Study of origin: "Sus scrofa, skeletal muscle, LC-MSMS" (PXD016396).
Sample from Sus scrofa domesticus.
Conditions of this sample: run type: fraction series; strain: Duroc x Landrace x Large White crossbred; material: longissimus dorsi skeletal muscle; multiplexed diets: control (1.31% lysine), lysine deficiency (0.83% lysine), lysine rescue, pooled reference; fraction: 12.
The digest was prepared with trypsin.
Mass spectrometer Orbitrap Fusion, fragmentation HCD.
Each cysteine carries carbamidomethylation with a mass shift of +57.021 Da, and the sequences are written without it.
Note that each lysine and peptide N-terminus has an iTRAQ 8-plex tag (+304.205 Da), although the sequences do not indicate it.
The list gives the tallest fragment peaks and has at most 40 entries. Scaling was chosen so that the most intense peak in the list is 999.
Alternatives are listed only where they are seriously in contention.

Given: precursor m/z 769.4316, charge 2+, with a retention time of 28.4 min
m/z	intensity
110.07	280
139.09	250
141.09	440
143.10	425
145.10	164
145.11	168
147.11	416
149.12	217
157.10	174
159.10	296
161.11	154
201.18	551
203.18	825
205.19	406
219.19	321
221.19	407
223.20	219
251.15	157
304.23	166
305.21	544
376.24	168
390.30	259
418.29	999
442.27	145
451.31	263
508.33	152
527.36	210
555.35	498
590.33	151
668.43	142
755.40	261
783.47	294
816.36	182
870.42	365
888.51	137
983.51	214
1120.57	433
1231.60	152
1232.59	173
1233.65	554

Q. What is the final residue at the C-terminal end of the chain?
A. K, lysine.

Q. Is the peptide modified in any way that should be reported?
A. No, there is none to report.

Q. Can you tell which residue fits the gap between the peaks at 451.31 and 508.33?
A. Subtraction gives 57.02, which matches the residue mass of glycine (G) (57.02).

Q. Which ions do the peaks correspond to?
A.
y1+ +K	451.31
y2+ +G	508.33
y4+ +CS	755.40
y5+ +D	870.42
y6+ +L	983.51
y7+ +H	1120.57
b1+ +I	418.29
b2+ +H	555.35
b3+ +L	668.43
b4+ +D	783.47
a1+	390.30
a2+	527.36
Imm-H	110.07

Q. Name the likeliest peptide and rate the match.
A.
- IHLDCSGK, 99%

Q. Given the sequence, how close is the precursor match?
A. Theoretical m/z 769.4345; mass error -3.7 ppm.